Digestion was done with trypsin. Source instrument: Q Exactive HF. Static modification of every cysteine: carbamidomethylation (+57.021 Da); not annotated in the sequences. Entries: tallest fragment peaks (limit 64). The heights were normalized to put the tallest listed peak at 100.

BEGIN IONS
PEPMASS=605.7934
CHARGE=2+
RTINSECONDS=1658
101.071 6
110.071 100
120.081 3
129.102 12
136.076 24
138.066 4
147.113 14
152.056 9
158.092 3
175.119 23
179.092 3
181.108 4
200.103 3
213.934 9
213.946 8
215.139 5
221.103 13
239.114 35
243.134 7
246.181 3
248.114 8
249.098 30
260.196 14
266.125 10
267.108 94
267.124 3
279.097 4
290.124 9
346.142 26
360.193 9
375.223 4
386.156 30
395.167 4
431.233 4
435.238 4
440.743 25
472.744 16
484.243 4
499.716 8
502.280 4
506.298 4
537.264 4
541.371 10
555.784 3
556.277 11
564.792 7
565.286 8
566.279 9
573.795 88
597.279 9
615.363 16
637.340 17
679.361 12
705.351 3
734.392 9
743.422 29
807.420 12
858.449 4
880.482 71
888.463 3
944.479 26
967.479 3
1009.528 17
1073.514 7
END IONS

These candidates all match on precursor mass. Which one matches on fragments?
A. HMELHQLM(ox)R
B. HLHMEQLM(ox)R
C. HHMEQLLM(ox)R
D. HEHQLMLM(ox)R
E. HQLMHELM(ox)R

HEHQLMLM(ox)R, labeled D. Number of matched b and y ions: 4 for A, 4 for B, 4 for C, 10 for D and 5 for E.

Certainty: highly likely
Other candidates: HEHQLM(ox)LMR - less likely
Fragment matches (first sequence):
- 101.071: Imm-Q
- 110.071: Imm-H
- 158.092: y_1-NH3
- 175.119: y_1
- 239.114: a_2
- 249.098: b_2-H2O
- 266.125: HQ internal
- 267.108: b_2
- 386.156: b_3-H2O
- 395.167: EHQ internal
- 435.238: y_3
- 440.743: y_7-CH4SO++
- 472.744: y_7++
- 502.280: y_4-CH4SO
- 537.264: y_8++
- 566.279: y_4
- 573.795: parent-CH4SO++
- 597.279: parent-NH3++
- 615.363: y_5-CH4SO
- 679.361: y_5
- 743.422: y_6-CH4SO
- 807.420: y_6
- 880.482: y_7-CH4SO
- 944.479: y_7
- 1009.528: y_8-CH4SO
- 1073.514: y_8